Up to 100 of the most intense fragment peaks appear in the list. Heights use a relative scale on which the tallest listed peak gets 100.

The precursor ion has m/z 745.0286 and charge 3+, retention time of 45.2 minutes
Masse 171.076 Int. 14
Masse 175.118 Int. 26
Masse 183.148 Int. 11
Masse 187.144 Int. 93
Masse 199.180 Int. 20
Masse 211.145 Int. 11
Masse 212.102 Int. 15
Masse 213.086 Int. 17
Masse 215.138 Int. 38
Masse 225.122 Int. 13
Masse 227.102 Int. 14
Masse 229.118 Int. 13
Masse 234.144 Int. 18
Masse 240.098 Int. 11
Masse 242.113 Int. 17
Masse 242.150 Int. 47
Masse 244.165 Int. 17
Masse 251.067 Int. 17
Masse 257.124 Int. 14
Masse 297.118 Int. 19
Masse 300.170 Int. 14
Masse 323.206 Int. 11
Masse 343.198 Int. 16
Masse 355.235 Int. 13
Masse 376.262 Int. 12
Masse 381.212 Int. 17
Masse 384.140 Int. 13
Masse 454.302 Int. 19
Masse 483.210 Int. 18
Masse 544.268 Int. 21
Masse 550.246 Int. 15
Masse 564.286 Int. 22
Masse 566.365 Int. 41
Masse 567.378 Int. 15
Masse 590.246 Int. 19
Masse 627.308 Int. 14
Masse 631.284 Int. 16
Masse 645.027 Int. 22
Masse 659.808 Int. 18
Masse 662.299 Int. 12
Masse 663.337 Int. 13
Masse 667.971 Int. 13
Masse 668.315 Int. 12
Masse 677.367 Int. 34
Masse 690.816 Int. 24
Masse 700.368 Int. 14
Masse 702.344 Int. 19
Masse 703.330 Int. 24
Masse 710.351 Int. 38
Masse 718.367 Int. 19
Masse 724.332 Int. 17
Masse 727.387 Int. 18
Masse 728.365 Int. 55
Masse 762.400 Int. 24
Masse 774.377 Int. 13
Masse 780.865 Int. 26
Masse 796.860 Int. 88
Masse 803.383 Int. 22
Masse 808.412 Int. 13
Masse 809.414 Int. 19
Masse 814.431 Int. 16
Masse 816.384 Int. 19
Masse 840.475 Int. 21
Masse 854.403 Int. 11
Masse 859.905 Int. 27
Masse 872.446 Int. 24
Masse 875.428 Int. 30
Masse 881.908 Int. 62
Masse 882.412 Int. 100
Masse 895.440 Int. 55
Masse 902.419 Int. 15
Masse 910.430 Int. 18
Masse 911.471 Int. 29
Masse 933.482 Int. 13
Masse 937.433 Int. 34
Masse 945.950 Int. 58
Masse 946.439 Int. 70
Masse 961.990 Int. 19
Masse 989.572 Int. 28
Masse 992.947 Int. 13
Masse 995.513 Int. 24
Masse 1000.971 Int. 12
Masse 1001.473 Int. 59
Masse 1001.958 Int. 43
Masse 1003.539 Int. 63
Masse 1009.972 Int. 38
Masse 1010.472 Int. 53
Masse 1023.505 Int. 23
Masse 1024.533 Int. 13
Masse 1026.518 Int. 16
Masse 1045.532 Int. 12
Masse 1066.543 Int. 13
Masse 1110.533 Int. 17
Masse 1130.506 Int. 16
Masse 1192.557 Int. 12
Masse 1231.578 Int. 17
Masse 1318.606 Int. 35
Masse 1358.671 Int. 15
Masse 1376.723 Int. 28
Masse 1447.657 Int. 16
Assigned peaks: 175.118 is y1, 187.144 is a2, 215.138 is b2, 343.198 is b3, 564.286 is y4, 677.367 is y5, 796.860 is y13++, 808.412 is y6, 875.428 is b8, 881.908 is y15++, 882.412 is y15++ isotope, 895.440 is y7, 937.433 is y16-NH3++, 945.950 is y16++, 1000.971 is y17-H2O++, 1001.473 is y17-NH3++, 1009.972 is y17++, 1010.472 is y17++ isotope, 1023.505 is y8, 1110.533 is y9, 1192.557 is b11-H2O, 1358.671 is y11
Peptide: TLQQGLPDFTSQSMLQNFR + a sodium ion in place of a proton (+21.982 Da) (site open) (good, 90%)
Measured neutral mass: 2232.064 Da

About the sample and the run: Enzyme: trypsin. Instrument: Orbitrap Fusion (fragmentation by HCD).